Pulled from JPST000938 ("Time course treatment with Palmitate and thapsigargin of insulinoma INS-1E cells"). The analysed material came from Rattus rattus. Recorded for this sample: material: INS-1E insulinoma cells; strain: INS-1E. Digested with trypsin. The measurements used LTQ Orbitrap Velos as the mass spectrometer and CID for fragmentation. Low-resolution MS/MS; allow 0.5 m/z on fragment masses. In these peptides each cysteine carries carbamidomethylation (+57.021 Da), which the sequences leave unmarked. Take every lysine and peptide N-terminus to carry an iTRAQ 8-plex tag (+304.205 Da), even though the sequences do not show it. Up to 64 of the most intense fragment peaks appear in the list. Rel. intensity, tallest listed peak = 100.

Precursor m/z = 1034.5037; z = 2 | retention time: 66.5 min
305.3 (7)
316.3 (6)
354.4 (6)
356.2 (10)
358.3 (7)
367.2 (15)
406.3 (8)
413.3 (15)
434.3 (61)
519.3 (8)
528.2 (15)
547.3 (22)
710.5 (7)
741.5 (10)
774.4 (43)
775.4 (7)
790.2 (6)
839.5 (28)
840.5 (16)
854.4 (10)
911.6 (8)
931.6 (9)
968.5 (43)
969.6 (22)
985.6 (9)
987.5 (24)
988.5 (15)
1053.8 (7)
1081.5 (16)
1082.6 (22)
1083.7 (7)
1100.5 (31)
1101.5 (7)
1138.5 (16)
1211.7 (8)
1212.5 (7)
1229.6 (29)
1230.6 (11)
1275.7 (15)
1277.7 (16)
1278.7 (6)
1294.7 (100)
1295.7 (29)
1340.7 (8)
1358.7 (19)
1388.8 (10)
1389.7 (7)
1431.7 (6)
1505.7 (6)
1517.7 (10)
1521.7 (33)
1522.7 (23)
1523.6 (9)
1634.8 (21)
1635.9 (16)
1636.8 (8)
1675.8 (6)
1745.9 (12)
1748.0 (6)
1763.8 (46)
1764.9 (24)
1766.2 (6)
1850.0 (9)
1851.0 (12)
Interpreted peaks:
  406.3 a1
  434.3 b1
  519.3 a2
  547.3 b2
  710.5 b3
  774.4 y7
  775.4 y7 iso1
  839.5 b4
  840.5 b4 iso1
  911.6 b13^2+
  968.5 b5
  969.6 b5 iso1
  987.5 y9
  988.5 y9 iso1
  1053.8 a6
  1081.5 b6
  1082.6 y10-H2O
  1083.7 y10-H2O iso1
  1100.5 y10
  1101.5 y10 iso1
  1138.5 b7
  1229.6 y11
  1230.6 y11 iso1
  1277.7 b8-NH3
  1278.7 b8-NH3 iso1
  1294.7 b8
  1295.7 b8 iso1
  1340.7 y12-H2O
  1358.7 y12
  1431.7 b10-NH3
  1521.7 y13
  1522.7 y13 iso1
  1634.8 y14
  1635.9 y14 iso1
Sequences that fit:
1) EIYEELGRPGEEDLD	near certain
Modified residues: only the fixed ones; Molecular formula: C82[13C]7H138N21[15N]O34; Mass error: -1.1 ppm; Bond coverage: 9 of 14; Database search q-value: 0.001; Source protein: Zinc finger MYM-type containing 3 (Zmym3, A0A8I6A895); Protein positions: 1357-1371; Neutral mass: 2066.993 Da; Residues whose order the peaks leave open: P9-D13, L14-D15